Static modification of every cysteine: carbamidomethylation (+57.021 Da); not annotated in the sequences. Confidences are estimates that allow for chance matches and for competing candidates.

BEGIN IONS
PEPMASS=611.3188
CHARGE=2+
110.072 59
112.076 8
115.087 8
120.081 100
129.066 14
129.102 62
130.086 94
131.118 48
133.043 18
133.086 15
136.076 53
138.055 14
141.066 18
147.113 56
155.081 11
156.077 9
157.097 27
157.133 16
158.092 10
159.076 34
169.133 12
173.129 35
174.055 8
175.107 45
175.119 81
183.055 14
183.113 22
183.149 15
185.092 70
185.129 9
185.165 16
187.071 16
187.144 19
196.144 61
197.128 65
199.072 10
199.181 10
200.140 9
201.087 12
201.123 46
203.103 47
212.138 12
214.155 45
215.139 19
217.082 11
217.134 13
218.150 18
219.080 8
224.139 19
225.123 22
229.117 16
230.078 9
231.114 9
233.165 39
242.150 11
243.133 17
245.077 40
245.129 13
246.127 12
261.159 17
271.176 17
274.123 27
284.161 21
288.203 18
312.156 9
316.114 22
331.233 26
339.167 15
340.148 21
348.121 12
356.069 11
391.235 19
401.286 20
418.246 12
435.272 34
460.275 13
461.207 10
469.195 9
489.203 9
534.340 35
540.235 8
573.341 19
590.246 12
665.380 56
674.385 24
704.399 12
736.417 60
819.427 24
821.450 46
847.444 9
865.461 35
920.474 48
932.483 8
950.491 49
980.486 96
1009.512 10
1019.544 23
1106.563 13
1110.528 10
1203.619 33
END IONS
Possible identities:
  QLDEAMVFLR, confident, 99%
Molecular formula: C54H88N14O16S
Error: +0.6 ppm
Bonds covered: 8 of 9
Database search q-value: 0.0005
Species: Spodoptera frugiperda
Observed mass: 1220.623 Da
Residues the ladder does not order: Q1-L2
Ion assignments:
immonium F 120.081
y(1)-NH3 158.092
y(1) 175.119
a(2) 214.155
b(2)-H2O 224.139
b(2)-NH3 225.123
b(2) 242.150
y(2)-NH3 271.176
y(2) 288.203
int. DEA 316.114
b(3)-H2O 339.167
b(3)-NH3 340.148
y(3)-NH3 418.246
y(3) 435.272
b(4)-NH3 469.195
y(4) 534.340
b(5)-NH3 540.235
y(5) 665.380
y(6) 736.417
y(7)-H2O 847.444
y(7) 865.461
y(8) 980.486

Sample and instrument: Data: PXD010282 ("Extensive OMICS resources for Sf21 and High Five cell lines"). Species in the dataset: Spodoptera frugiperda and Trichoplusia ni. Sample conditions: strain: Sf21; material: cells; extract: tryptic peptides, high pH reversed-phase prefractionated; method: MaxQuant Andromeda peak list, HCD FTMS. The enzyme used for digestion was trypsin. The software merged each recognised isotope cluster into one peak at charge 1.